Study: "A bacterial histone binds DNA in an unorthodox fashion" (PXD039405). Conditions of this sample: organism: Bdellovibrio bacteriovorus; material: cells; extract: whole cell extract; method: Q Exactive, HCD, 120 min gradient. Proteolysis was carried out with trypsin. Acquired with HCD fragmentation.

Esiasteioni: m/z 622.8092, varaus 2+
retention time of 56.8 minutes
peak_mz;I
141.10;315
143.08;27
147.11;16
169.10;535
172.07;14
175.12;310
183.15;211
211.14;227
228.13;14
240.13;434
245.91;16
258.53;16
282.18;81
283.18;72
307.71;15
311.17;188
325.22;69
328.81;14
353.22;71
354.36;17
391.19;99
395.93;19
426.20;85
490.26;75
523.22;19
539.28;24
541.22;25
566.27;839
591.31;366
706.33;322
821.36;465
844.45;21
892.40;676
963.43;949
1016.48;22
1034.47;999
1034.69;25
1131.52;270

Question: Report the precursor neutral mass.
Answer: 1243.604 Da, the result of (m/z minus 1.00728) times 2.

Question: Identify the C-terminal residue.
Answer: The residue is arginine (R).

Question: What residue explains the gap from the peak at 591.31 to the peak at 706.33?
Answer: It works out to 115.02, which fits aspartate (D) (residue mass 115.03).

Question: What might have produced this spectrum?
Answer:
- IPAAADDTVTDR, 0.99

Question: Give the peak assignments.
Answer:
- 141.10: int(PA-CO)
- 143.08: int(AA)
- 169.10: int(PA)
- 175.12: y1
- 183.15: a2
- 211.14: b2
- 240.13: int(PAA)
- 282.18: b3
- 311.17: int(PAAA)
- 325.22: a4
- 353.22: b4
- 391.19: y3
- 426.20: int(PAAAD)
- 490.26: y4
- 539.28: b6
- 541.22: int(PAAADD)
- 566.27: y11++
- 591.31: y5
- 706.33: y6
- 821.36: y7
- 892.40: y8
- 963.43: y9
- 1034.47: y10
- 1131.52: y11

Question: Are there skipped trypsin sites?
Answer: Zero missed sites.

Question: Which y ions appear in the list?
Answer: y1, y3, y4, y5, y6, y7, y8, y9, y10 and y11.

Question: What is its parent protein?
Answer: Uncharacterized protein (B9G79_13140, A0A1Z3NAE3, Bdellovibrio bacteriovorus), residues 264 to 275.

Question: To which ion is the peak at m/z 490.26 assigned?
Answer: At m/z 490.26: y4, corresponding to the last 4 residues (VTDR), charge 1+.